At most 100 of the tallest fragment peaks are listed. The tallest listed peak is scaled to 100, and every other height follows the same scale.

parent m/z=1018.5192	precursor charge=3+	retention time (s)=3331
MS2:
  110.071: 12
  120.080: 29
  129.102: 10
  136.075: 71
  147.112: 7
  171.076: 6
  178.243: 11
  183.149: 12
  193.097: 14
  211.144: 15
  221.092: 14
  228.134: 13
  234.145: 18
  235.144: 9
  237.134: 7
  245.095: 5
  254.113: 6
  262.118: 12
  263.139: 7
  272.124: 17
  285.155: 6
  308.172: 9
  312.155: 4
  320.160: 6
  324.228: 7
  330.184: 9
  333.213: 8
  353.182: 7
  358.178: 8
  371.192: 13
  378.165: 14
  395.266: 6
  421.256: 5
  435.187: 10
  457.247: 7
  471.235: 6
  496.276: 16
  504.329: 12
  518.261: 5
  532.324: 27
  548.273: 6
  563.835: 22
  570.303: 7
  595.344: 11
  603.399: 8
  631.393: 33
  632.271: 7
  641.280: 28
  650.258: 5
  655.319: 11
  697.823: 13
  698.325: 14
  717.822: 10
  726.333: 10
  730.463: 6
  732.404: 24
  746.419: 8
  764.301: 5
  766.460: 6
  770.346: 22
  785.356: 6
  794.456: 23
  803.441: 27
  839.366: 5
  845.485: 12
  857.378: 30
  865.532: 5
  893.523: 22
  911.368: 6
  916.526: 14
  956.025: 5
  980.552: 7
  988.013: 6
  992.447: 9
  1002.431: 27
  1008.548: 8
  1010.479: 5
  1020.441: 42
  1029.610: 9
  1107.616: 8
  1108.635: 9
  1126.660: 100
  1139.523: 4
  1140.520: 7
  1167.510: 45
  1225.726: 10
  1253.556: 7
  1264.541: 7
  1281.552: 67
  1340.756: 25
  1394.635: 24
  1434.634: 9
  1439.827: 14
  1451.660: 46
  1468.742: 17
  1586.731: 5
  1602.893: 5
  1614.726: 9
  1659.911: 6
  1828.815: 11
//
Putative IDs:
1) [Delta:H(2)C(2)]-SGTVFHDSYFNLGYVDVPLLAHVYVSK (likely)
Fragment matches: 110.071 [H immonium], 120.080 [F immonium], 129.102 [y1-H2O], 136.075 [Y immonium], 147.112 [y1], 171.076 [b2], 183.149 [internal PL-CO], 193.097 [internal GY-CO], 211.144 [internal PL], 221.092 [internal GY], 228.134 [internal NL], 234.145 [y2], 235.144 [internal YV-CO], 237.134 [internal HV], 254.113 [b3-H2O], 262.118 [internal FN], 263.139 [internal YV], 272.124 [b3], 285.155 [internal NLG], 308.172 [internal AHV], 312.155 [internal DVP], 320.160 [internal GYV], 324.228 [internal PLL], 333.213 [y3], 353.182 [b4-H2O], 371.192 [b4], 378.165 [internal YVD], 395.266 [internal PLLA], 421.256 [internal LAHV], 435.187 [internal GYVD], 471.235 [internal AHVY], 496.276 [y4], 518.261 [b5], 532.324 [internal PLLAH], 563.835 [y10^2+], 595.344 [y5], 631.393 [internal PLLAHV], 632.271 [b11-H2O^2+], 641.280 [b11^2+], 655.319 [b6], 697.823 [b12^2+], 698.325 [b12^2+ 13C], 717.822 [b13-NH3^2+], 726.333 [b13^2+], 732.404 [y6], 770.346 [b7], 803.441 [y7], 839.366 [b8-H2O], 857.378 [b8], 916.526 [y8], 992.447 [a9], 1002.431 [b9-H2O], 1008.548 [y18-H2O^2+], 1020.441 [b9], 1029.610 [y9], 1126.660 [y10], 1139.523 [a10], 1167.510 [b10], 1225.726 [y11], 1253.556 [a11], 1281.552 [b11], 1340.756 [y12], 1394.635 [b12], 1434.634 [b13-NH3], 1439.827 [y13], 1451.660 [b13], 1586.731 [a14], 1602.893 [y14], 1614.726 [b14], 1659.911 [y15], 1828.815 [b16]

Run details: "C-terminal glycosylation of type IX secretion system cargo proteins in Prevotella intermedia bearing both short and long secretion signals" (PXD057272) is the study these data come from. Taxonomy: Prevotella intermedia ATCC 25611 = DSM 20706. Recorded for this sample: strain: ATCC 25611; medium: brain-heart infusion and tryptic soy broth with hemin, vitamin K and cysteine; time: 24 h growth. Proteins were cut into peptides with trypsin. The data come from Orbitrap Fusion Lumos.